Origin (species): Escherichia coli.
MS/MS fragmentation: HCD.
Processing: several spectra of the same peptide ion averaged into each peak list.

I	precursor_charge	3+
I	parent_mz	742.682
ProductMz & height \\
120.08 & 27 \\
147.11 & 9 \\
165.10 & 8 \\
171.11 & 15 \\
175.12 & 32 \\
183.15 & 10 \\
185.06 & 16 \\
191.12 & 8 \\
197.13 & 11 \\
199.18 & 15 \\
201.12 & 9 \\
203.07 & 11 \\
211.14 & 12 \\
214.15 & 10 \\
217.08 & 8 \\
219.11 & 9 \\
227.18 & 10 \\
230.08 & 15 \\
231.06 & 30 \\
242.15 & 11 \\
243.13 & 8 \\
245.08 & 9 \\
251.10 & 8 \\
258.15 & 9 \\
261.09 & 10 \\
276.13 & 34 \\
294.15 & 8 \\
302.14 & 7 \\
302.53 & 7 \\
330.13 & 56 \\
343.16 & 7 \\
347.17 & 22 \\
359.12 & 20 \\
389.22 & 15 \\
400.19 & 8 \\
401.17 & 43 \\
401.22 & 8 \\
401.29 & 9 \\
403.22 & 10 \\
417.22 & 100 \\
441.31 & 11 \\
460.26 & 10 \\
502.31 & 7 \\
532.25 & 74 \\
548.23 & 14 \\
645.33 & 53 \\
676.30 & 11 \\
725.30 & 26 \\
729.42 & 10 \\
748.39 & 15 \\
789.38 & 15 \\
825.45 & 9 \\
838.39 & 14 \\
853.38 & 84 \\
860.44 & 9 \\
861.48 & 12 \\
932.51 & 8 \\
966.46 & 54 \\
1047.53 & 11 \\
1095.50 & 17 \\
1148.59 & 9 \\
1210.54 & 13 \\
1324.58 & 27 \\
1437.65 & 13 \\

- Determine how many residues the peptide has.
  Its length is 19 residues.

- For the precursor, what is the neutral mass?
  The neutral mass is 2225.024 Da, from (m/z − 1.00728) × 3.

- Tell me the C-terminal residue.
  Arginine [R].

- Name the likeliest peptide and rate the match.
  DDVAFQIINDELY(no2)LDGNAR (99%)

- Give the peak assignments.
  120.08 F immonium; 171.11 int(VA); 175.12 y1; 191.12 int(AF-CO); 199.18 int(II-CO); 203.07 a2; 214.15 int(QI-CO); 217.08 int(DE-CO); 219.11 int(AF); 227.18 int(II); 230.08 int(ND); 231.06 b2; 242.15 int(QI); 243.13 int(EL); 245.08 int(DE); 276.13 int(FQ); 302.14 a3; 330.13 b3; 343.16 int(IND); 347.17 int(AFQ); 359.12 int(NDE); 389.22 int(FQI); 400.19 y4-NH3; 401.17 b4; 417.22 y4; 460.26 int(AFQI); 502.31 int(FQII); 532.25 y5; 548.23 b5; 645.33 y6; 676.30 b6; 789.38 b7; 853.38 y7; 966.46 y8; 1095.50 y9; 1210.54 y10; 1324.58 y11; 1437.65 y12